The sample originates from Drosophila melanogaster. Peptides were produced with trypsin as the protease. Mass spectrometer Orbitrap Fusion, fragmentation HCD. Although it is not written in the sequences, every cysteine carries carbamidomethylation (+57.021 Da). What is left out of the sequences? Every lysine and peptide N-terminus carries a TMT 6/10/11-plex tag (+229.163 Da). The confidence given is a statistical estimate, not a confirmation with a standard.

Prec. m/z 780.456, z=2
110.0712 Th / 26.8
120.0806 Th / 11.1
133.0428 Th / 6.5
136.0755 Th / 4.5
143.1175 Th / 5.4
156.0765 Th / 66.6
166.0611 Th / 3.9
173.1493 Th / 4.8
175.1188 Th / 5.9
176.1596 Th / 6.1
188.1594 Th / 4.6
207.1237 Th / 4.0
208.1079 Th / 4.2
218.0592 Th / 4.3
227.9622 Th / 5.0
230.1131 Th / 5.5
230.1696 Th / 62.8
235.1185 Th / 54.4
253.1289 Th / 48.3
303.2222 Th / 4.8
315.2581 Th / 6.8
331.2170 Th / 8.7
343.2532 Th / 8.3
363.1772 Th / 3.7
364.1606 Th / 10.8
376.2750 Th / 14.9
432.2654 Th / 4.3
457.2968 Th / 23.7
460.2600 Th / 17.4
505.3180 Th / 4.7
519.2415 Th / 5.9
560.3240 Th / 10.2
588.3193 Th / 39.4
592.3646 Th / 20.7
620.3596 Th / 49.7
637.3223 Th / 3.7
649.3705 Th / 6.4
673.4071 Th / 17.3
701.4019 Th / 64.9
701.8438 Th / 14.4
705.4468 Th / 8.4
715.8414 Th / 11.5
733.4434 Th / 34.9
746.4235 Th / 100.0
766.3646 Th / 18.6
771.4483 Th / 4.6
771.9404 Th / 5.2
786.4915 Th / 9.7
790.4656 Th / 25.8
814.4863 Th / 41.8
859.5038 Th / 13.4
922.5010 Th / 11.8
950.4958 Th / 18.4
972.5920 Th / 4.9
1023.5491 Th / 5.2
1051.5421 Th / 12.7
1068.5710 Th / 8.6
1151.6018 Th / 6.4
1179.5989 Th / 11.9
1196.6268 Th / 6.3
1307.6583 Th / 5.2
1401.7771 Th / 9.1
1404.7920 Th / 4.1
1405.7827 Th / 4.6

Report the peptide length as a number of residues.
It contains 10 residues.

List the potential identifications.
TEQLIPGSQ(+0.98)K
Probability correct: 99%

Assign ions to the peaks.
{"y1 +K": 376.28, "y2 +Q(+0.98)": 505.32, "y4 +GS": 649.37, "y5 +P": 746.42, "y6 +I": 859.50, "y7 +L": 972.59, "b1 +T": 331.22, "b2 +E": 460.26, "b3 +Q": 588.32, "b4 +L": 701.40, "b5 +I": 814.49, "a1": 303.22, "a2": 432.27, "a3": 560.32, "a4": 673.41, "a5": 786.49, "precursor-H2O 2+": 771.45, "precursor-NH3 2+": 771.94, "whole tag": 230.17}

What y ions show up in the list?
y1, y2, y4, y5, y6 and y7.

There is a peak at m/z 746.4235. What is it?
The signal at m/z 746.4235 corresponds to y5, namely the last 5 residues (PGSQK), charge 1+.

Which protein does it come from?
Myosin heavy chain 95F (jar, Q01989), residues 286 to 295.

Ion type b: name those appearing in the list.
b1, b2, b3, b4 and b5.